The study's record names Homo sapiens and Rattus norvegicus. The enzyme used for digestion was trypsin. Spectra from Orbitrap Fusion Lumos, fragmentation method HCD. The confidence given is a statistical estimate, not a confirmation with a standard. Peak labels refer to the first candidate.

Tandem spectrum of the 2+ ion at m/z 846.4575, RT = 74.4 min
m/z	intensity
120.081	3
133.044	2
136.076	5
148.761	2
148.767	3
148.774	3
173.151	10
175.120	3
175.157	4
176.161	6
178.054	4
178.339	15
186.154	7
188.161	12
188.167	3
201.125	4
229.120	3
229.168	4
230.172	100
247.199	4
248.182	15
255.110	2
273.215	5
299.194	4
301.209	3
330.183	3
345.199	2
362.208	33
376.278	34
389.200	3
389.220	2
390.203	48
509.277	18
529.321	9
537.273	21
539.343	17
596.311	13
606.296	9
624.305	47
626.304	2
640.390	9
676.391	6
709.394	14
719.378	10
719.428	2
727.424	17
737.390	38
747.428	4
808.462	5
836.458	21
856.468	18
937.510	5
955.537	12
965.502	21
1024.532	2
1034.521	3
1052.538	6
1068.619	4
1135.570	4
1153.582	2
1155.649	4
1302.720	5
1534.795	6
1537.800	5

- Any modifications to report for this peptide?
  Yes, it is modified: a TMT 6/10/11-plex tag on the N-terminus, carbamidomethylation on C1 and a TMT 6/10/11-plex tag on K10.

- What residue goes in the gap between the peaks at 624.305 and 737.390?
  For a gap of 113.085, the match is leucine or isoleucine (L/I), with residue mass 113.084.

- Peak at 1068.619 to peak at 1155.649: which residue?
  The gap equals 87.030 and corresponds to serine (S), which has a residue mass of 87.032.

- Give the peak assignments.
  376.28 is y1; 539.34 is y2; 640.39 is y3; 727.42 is y4; 856.47 is y5; 955.54 is y6; 1068.62 is y7; 1155.65 is y8; 1302.72 is y9; 390.20 is b1; 537.27 is b2; 624.31 is b3; 737.39 is b4; 836.46 is b5; 965.50 is b6; 1052.54 is b7; 1153.58 is b8; 606.30 is b3-H2O; 719.38 is b4-H2O; 1034.52 is b7-H2O; 1135.57 is b8-H2O; 362.21 is a1; 509.28 is a2; 596.31 is a3; 709.39 is a4; 808.46 is a5; 937.51 is a6; 201.13 is internal SL; 229.12 is internal VE; 120.08 is immonium F; 133.04 is immonium C(cam); 136.08 is immonium Y; 230.17 is intact tag

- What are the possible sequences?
    (tmt)-C(cam)FSLVESTYK(tmt) (confidence 99%)

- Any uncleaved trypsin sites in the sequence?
  None.

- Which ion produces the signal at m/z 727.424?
  m/z 727.424 is identified as y4, representing the last 4 residues (STYK), charge 1+.